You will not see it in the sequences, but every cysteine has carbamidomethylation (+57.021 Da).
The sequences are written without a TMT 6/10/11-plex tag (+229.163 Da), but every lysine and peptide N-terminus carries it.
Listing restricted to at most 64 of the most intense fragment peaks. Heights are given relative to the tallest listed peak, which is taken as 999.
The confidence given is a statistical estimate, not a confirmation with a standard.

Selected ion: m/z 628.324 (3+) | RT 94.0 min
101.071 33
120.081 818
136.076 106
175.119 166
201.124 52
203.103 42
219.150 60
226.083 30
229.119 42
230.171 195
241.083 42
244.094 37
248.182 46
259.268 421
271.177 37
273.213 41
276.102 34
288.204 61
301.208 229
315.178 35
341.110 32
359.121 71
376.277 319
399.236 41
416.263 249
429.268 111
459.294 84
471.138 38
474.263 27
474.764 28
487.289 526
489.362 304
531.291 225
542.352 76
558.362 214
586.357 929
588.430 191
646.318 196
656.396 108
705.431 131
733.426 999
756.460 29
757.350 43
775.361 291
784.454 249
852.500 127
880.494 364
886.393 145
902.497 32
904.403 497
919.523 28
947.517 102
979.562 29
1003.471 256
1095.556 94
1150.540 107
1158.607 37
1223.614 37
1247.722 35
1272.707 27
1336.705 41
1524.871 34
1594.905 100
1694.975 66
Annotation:
mz,ion
175.12,y1 +R
288.20,y2 +I
416.26,y3 +Q
531.29,y4 +D
646.32,y5 +D
775.36,y6 +E
904.40,y7 +E
1003.47,y8 +V
1150.54,y9 +F
301.21,b1 +A
487.29,b2 +W
586.36,b3 +V
733.43,b4 +F
880.49,b5 +F
979.56,b6 +V
271.18,y2-NH3
399.24,y3-NH3
757.35,y6-H2O
886.39,y7-H2O
273.21,a1
459.29,a2
558.36,a3
705.43,a4
852.50,a5
201.12,int. VE-CO
229.12,int. VE
244.09,int. DQ
359.12,int. DDQ
101.07,imm. Q
120.08,imm. F
230.17,whole tag
Interpretation: AWVFFVEEDDQIR
Chance of being right: 99%
Lower-ranked matches: none in contention
Modified residues: only the fixed ones
Calculated monoisotopic mass: 1881.9464 Da
Backbone bonds with an ion: 12 of 12
Protein match: Bifunctional oligoribonuclease and PAP phosphatase NrnA (nrnA, O34600)
Position in protein: 250-262
Organism: Bacillus subtilis
Precursor neutral mass: 1881.950 Da
Likely also present: AQLNQYM(ox)QLIENDIVLK [z=4] - y1 376.28, b2 429.27, y2 489.36, b3 542.35, y3 588.43, b4 656.40, b5 784.45, b6 947.52

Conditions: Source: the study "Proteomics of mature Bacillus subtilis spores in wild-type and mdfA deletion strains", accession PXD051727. Taxon: Bacillus subtilis PY79. Sample conditions: strain: PY79; material: mature spores; extract: high pH reversed-phase peptide fraction; fraction: 4. Digested with trypsin. Measured on Orbitrap Fusion.